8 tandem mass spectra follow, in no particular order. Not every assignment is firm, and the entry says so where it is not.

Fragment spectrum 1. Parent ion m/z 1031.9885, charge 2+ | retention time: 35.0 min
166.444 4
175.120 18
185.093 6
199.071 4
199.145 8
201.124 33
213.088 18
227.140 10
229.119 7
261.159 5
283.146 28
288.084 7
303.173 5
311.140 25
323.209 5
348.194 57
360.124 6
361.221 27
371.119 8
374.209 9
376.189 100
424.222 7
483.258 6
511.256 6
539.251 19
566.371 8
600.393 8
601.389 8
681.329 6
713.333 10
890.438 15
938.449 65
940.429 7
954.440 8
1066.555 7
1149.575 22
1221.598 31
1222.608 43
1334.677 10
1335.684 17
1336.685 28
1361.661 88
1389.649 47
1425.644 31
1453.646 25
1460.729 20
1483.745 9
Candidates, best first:
* (fo)-SIFYVPDM(ox)KPSMFDVSR, probability 0.50
* S(fo)IFYVPDM(ox)KPSMFDVSR, probability 0.25
The doubt is over which residue is modified.
Observed mass: 2061.962 Da
Explained peaks, taking the likeliest candidate: b_3 at 376.189; y_12-CH4SO at 1361.661; y_8 at 938.449; a_3 at 348.194; b_10 at 1222.608; a_2 at 201.124; y_12 at 1425.644; y_3 at 361.221; y_10-CH4SO at 1149.575; y_13-CH4SO at 1460.729; b_4 at 539.251; y_1 at 175.120; y_12++ at 713.333; b_2 at 229.119; y_9 at 1066.555; a_4 at 511.256; y_12-CH4SO++ at 681.329; int(PDM(ox)) at 360.124

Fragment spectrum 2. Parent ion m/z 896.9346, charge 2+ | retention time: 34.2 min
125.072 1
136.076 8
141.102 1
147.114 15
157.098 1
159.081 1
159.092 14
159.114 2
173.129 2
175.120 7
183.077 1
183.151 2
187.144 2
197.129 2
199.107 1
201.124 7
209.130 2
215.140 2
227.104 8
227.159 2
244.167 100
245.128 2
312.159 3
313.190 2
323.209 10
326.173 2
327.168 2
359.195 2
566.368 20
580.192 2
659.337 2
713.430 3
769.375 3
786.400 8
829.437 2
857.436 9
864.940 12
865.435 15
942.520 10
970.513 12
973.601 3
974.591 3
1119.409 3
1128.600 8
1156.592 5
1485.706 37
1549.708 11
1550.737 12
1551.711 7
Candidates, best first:
* (ac)-RMNTLQAIWMM(ox)DPK, probability 0.50
* (ac)-RMNTLQAIWM(ox)MDPK, probability 0.30
The doubt is over which residue is modified.
Observed mass: 1791.855 Da
Explained peaks, taking the likeliest candidate: y_2 at 244.167; b_12-CH4SO at 1485.706; precursor-CH4SO++ 13C at 865.435; y_1 at 147.114; W immonium at 159.092; b_8 at 970.513; precursor-CH4SO++ at 864.940; b_12 at 1549.708; a_8 at 942.520; b_7 at 857.436; a_9 at 1128.600; b_6 at 786.400; b_9 at 1156.592; b_6-NH3 at 769.375; a_7 at 829.437; int(WMM(ox)D) at 580.192; y_3 at 359.195; int(TL-CO) at 187.144; int(LQA) at 313.190; int(TL) at 215.140; int(TL-H2O) at 197.129

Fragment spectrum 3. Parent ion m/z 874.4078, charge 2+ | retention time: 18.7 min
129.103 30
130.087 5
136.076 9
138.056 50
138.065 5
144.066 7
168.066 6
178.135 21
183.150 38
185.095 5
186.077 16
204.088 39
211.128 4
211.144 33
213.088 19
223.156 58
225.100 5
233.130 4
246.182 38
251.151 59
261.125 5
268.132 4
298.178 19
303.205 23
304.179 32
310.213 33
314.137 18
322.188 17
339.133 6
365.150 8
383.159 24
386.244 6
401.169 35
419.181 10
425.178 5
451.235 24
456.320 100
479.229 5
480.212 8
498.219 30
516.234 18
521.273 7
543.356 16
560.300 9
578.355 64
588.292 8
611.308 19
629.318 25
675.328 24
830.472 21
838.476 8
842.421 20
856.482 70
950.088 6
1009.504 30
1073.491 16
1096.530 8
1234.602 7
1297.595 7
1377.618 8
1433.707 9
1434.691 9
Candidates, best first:
* HLAEHSPYYEAM(ox)K(fo)K, probability 0.90
Observed mass: 1746.801 Da
Explained peaks: b_2 at 251.151; a_2 at 223.156; b_3-H2O at 304.179; y_1-H2O at 129.103; y_8-CH4SO at 1009.504; b_4 at 451.235; b_6 at 675.328; y_2 at 303.205; b_3 at 322.188; y_8 at 1073.491; Y immonium at 136.076; a_5 at 560.300; y_7-NH3++ at 480.212; b_5 at 588.292; y_9-CH4SO at 1096.530; y_4 at 521.273; y_10 at 1297.595; y_3-CH4SO at 386.244; int(AEHS) at 425.178; y_1-NH3 at 130.087

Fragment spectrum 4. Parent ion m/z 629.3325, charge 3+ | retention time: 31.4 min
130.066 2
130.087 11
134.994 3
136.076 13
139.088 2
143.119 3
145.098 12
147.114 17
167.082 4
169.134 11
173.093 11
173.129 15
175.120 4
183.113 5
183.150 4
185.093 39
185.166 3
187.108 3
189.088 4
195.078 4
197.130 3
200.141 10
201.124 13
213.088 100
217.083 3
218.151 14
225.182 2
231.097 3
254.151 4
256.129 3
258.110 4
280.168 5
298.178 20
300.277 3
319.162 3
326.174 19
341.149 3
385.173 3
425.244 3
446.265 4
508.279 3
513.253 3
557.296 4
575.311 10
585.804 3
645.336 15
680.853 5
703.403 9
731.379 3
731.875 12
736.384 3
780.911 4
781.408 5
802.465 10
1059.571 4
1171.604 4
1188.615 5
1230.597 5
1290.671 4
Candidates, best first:
* (+26)-EGIVTATEQEVKEDIAK, probability 0.90
Observed mass: 1884.976 Da
Explained peaks: b_2 at 213.088; a_2 at 185.093; a_3 at 298.178; b_3 at 326.174; y_1 at 147.114; y_11++ at 645.336; y_2 at 218.151; y_2-NH3 at 201.124; int(TA-CO) at 145.098; y_1-NH3 at 130.087; int(TA) at 173.093; y_7 at 802.465; y_2-H2O at 200.141; y_5 at 575.311; y_6 at 703.403; y_10 at 1188.615; y_12++ at 680.853; y_14++ 13C at 781.408; y_4 at 446.265; y_5-H2O at 557.296; y_14++ at 780.911; int(EQ) at 258.110; y_9 at 1059.571; b_2-H2O at 195.078; y_10-H2O++ at 585.804; b_4 at 425.244; y_13++ at 731.379; b_5-H2O at 508.279; int(TE) at 231.097

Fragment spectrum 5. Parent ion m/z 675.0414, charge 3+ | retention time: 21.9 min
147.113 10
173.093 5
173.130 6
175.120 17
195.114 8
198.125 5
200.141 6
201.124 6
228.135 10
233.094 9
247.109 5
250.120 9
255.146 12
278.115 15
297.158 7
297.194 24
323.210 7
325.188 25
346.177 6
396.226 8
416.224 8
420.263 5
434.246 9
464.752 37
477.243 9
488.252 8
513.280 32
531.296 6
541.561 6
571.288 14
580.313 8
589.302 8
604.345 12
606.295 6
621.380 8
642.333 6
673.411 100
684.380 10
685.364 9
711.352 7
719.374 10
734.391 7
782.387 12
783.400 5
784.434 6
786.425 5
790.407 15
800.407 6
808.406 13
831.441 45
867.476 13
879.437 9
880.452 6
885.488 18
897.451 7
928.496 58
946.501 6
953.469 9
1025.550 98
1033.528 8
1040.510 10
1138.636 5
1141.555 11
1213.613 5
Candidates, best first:
* PKAPQVYTIPPPKEQMAK, probability 0.90
Observed mass: 2022.102 Da
Explained peaks: y_9 at 1025.550; y_8 at 928.496; y_7 at 831.441; y_8++ at 464.752; y_9++ at 513.280; int(PQV) at 325.188; b_3 at 297.194; b_8 at 885.488; b_8-H2O at 867.476; b_6-NH3 at 604.345; int(QV) at 228.135; y_1 at 147.113; b_8-H2O++ at 434.246; y_7++ at 416.224; int(PQVY) at 488.252; int(PQVYT) at 589.302; b_6 at 621.380; int(PPKEQ) at 580.313; int(PP) at 195.114; int(APQV) at 396.226; y_6 at 734.391; int(APQ) at 297.158; int(PPK) at 323.210; int(PPKEQM) at 711.352; y_2-NH3 at 201.124; y_5 at 606.295; b_7 at 784.434; y_2-H2O at 200.141; int(PPPK) at 420.263; y_10 at 1138.636

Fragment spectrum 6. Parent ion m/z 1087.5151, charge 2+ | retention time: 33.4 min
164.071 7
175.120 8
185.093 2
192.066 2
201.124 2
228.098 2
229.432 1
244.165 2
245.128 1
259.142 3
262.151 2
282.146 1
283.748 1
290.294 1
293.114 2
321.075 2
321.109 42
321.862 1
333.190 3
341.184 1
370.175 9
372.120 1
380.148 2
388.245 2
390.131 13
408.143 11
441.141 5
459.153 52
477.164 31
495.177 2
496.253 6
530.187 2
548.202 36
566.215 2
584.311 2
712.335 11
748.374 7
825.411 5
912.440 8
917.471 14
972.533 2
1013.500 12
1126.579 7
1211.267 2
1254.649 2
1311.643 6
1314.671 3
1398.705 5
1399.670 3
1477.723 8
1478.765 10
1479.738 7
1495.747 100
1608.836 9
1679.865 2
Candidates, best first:
* (fo)-YESSALPSGQLTSLSEYASR, probability 0.85
Observed mass: 2173.016 Da
Explained peaks: y_14 at 1495.747; b_2 at 321.109; b_5-H2O at 548.202; b_4-H2O at 477.164; b_3-H2O at 390.131; y_9 at 1013.500; b_3 at 408.143; y_6 at 712.335; y_15 at 1608.836; int(PSGQ) at 370.175; y_8 at 912.440; y_14-H2O at 1477.723; y_1 at 175.120; y_10 at 1126.579; y_14++ at 748.374; a_1 at 164.071; y_4 at 496.253; y_12 at 1311.643; y_7 at 825.411; y_13 at 1398.705; y_3 at 333.190; y_2 at 262.151; y_16 at 1679.865; a_2 at 293.114; b_1 at 192.066; b_5 at 566.215; y_11 at 1254.649; b_4 at 495.177; int(PSGQLT) at 584.311; a_3 at 380.148; int(SL) at 201.124; int(PS) at 185.093; y_2-NH3 at 245.128

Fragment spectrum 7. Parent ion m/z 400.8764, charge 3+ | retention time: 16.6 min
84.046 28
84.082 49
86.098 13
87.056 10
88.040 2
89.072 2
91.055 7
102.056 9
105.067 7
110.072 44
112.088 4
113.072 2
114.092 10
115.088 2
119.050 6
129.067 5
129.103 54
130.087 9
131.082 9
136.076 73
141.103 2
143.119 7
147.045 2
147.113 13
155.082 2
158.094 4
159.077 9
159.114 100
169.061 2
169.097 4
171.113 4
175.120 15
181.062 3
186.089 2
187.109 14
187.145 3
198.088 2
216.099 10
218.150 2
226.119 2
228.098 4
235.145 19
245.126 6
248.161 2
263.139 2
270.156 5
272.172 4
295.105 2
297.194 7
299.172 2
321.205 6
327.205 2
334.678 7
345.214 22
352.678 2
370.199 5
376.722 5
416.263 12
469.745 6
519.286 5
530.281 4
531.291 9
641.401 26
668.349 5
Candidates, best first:
* YVAQAHDKP(ox)R, probability 0.65
Observed mass: 1199.607 Da
Explained peaks: Y immonium at 136.076; K-NH3 immonium at 84.082; H immonium at 110.072; Q-NH3 immonium at 84.046; a_2 at 235.145; y_1 at 175.120; y_3 at 416.263; y_4 at 531.291; y_5++ at 334.678; y_8++ at 469.745; y_6++ at 370.199; y_5 at 668.349; y_2-H2O at 270.156; R-NH3 immonium at 112.088; y_1-NH3 at 158.094; b_2 at 263.139; int(VAQ) at 299.172; D immonium at 88.040

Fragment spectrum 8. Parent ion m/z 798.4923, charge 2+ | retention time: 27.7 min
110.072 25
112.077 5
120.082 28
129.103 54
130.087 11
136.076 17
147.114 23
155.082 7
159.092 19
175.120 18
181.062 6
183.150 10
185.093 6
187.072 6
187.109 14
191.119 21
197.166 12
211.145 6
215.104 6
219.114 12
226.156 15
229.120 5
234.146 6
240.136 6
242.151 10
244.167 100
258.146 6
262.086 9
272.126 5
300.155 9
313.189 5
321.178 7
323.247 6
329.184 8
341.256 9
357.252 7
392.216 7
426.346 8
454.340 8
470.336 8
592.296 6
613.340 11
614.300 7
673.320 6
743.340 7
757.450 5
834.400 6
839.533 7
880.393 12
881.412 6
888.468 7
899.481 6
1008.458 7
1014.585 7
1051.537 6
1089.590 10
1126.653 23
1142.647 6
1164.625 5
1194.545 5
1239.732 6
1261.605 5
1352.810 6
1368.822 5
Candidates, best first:
* KVLIQTK(fo)ATDILPK, probability 0.90
Observed mass: 1594.970 Da
Explained peaks: y_2 at 244.167; y_1-H2O at 129.103; y_1 at 147.114; b_10 at 1126.653; y_2-H2O at 226.156; y_1-NH3 at 130.087; b_3 at 341.256; a_4 at 426.346; int(TK(fo)A) at 329.184; y_4 at 470.336; b_4 at 454.340; y_9 at 1014.585; y_3 at 357.252; b_7 at 839.533; b_12 at 1352.810; b_11 at 1239.732; b_3-H2O at 323.247; b_2-NH3 at 211.145; y_10 at 1142.647; y_12 at 1368.822; y_7 at 757.450

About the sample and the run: This sample is of Homo sapiens origin. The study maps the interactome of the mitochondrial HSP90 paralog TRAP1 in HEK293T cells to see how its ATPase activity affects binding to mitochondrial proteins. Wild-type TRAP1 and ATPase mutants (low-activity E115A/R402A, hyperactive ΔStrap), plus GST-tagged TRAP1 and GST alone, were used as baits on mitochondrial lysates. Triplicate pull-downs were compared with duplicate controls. Sample details: strain: HEK293T; material: mitochondrial lysate pull-down; treatment: bait: TRAP1 wild type. The proteins had been digested by trypsin. Setup: Q Exactive, HCD.